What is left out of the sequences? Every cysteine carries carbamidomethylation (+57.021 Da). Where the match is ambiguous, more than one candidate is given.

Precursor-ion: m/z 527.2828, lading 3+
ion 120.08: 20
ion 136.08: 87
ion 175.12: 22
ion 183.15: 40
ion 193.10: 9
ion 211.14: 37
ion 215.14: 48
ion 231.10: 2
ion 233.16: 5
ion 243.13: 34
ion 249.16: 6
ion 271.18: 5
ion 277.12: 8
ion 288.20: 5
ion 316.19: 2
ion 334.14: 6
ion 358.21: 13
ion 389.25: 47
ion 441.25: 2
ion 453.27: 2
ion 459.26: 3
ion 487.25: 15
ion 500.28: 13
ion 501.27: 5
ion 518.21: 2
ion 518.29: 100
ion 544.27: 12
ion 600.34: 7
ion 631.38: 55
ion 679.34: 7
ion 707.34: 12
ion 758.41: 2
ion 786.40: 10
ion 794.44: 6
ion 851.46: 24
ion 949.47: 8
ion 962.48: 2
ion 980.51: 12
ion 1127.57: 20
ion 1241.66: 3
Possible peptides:
- LEPLFEGYIETLR (near certain)
Precursor error: -1.8 ppm; Share of listed intensity explained: 94%; Backbone bonds with an ion: 10 of 12; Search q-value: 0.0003; Precursor neutral mass: 1578.827 Da; Order not shown by the fragments: L1-E2, P3-L4
Peak assignments:
ion 120.08: 20 Imm-F
ion 136.08: 87 Imm-Y
ion 175.12: 22 y1
ion 183.15: 40 int PL-CO
ion 193.10: 9 n/a
ion 211.14: 37 int PL
ion 215.14: 48 a2
ion 231.10: 2 int ET
ion 233.16: 5 n/a
ion 243.13: 34 b2
ion 249.16: 6 n/a
ion 271.18: 5 y2-NH3
ion 277.12: 8 int FE
ion 288.20: 5 y2
ion 316.19: 2 y5²⁺
ion 334.14: 6 int FEG
ion 358.21: 13 int PLF
ion 389.25: 47 y3
ion 441.25: 2 n/a
ion 453.27: 2 b4
ion 459.26: 3 n/a
ion 487.25: 15 int EPLF
ion 500.28: 13 y4-H2O
ion 501.27: 5 n/a
ion 518.21: 2 n/a
ion 518.29: 100 y4
ion 544.27: 12 int PLFEG
ion 600.34: 7 b5
ion 631.38: 55 y5
ion 679.34: 7 n/a
ion 707.34: 12 int PLFEGY
ion 758.41: 2 a7
ion 786.40: 10 b7
ion 794.44: 6 y6
ion 851.46: 24 y7
ion 949.47: 8 b8
ion 962.48: 2 n/a
ion 980.51: 12 y8
ion 1127.57: 20 y9
ion 1241.66: 3 n/a

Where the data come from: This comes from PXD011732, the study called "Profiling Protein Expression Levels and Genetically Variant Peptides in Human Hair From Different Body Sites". Organism: Homo sapiens. Protein cleavage by trypsin. Fragmentation: HCD; instrument: Q Exactive.